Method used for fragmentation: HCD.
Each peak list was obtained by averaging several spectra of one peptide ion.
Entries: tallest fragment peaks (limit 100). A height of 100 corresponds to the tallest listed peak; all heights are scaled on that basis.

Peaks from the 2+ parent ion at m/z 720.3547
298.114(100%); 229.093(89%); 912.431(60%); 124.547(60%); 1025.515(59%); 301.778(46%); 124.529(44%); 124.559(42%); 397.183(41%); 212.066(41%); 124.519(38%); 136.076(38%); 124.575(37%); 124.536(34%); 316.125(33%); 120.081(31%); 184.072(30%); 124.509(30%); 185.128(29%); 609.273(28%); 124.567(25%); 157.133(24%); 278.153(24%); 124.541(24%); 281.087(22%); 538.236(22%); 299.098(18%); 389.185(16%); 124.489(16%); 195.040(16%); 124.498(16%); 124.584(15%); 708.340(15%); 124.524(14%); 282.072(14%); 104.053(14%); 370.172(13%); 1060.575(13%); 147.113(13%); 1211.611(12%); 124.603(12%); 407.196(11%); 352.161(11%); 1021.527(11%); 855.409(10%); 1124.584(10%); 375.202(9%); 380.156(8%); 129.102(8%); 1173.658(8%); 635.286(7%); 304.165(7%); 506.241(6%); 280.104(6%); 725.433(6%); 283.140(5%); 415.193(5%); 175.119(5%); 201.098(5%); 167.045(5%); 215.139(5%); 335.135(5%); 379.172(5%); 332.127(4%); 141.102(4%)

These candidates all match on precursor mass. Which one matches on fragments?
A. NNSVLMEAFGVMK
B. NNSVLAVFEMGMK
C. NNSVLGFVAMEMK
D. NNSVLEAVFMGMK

Answer: C, NNSVLGFVAMEMK. How many b and y ions does each candidate match? 9 for A, 9 for B, 14 for C and 9 for D.

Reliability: secure, 99%
Explained peaks: 298.114 is b3-H2O, 229.093 is b2, 912.431 is y8, 1025.515 is y9, 397.183 is b4-H2O, 212.066 is b2-NH3, 316.125 is b3, 120.081 is imm. F, 609.273 is y5, 278.153 is y2, 538.236 is y4, 299.098 is b3-NH3, 389.185 is y3-H2O, 708.340 is y6, 104.053 is imm. M, 147.113 is y1, 1211.611 is y11, 407.196 is y3, 855.409 is y7, 1124.584 is y10, 375.202 is internal GFVA, 129.102 is y1-H2O, 304.165 is internal GFV, 415.193 is b4, 201.098 is a2, 332.127 is internal AME